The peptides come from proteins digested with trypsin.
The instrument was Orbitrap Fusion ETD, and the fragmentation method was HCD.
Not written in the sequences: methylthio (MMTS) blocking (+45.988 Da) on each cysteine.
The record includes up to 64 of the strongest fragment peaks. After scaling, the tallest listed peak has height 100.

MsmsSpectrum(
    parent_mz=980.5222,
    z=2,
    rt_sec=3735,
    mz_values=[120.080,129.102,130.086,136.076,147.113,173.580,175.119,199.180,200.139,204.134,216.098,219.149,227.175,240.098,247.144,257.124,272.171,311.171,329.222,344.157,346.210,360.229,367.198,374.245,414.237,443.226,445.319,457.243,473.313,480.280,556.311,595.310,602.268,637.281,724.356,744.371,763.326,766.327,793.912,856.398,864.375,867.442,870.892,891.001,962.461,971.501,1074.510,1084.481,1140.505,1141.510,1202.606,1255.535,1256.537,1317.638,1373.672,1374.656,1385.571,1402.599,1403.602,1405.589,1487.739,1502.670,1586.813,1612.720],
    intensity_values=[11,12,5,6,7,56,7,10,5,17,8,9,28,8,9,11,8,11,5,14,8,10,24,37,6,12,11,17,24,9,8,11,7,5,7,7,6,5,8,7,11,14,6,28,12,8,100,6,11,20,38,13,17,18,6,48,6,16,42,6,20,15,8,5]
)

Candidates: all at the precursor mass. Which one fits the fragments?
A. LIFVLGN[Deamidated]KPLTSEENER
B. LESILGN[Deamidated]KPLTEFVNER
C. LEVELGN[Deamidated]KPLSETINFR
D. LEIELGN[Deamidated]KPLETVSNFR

Best fit: A
A count of matched b and y ions gives 15 for A, 1 for B, 1 for C and 1 for D.

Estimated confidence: 99%
Peaks accounted for: 175.12 = y1, 763.33 = y6, 864.38 = y7, 1074.51 = y9, 1202.61 = y10, 1317.64 = y11, 1374.66 = y12, 1487.74 = y13, 744.37 = y13++, 1586.81 = y14, 793.91 = y14++, 867.44 = y15++, 227.18 = b2, 374.25 = b3, 473.31 = b4, 199.18 = a2, 445.32 = a4, 219.15 = internal FV-CO, 247.14 = internal FV, 360.23 = internal IFV, 414.24 = internal LGN[Deamidated]K, 120.08 = F immonium